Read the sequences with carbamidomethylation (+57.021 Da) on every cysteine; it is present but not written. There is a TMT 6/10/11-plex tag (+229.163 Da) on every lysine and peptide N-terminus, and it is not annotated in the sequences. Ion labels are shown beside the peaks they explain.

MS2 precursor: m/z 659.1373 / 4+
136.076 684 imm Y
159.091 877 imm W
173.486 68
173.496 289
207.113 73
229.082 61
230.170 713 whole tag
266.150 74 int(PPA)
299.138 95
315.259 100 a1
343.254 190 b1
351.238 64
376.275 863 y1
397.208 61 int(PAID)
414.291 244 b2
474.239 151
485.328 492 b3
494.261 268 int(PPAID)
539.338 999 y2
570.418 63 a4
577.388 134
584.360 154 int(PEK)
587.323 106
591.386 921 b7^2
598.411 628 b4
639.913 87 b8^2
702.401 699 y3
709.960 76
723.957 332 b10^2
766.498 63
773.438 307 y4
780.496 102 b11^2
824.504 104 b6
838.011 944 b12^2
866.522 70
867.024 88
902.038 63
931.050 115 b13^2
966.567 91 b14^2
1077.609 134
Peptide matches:
* LAALPEKPPAIDWAYYK [99%]
Mods: only the fixed ones
Chemical formula: C119[13C]12H200N23[15N]3O30
Calculated mass: 2632.5237 Da
Mass error: -1.4 ppm
Explained intensity: 87%
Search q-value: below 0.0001
Order not fixed by the main ion series: P5-E6, P9-A10

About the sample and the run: Organism(s): Sus scrofa domesticus. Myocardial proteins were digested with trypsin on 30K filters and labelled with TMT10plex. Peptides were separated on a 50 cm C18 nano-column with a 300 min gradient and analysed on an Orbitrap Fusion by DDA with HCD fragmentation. Recorded for this sample: strain: Large White; material: myocardial tissue. The digestion used trypsin. The spectra come from Orbitrap Fusion, and fragmentation was by HCD.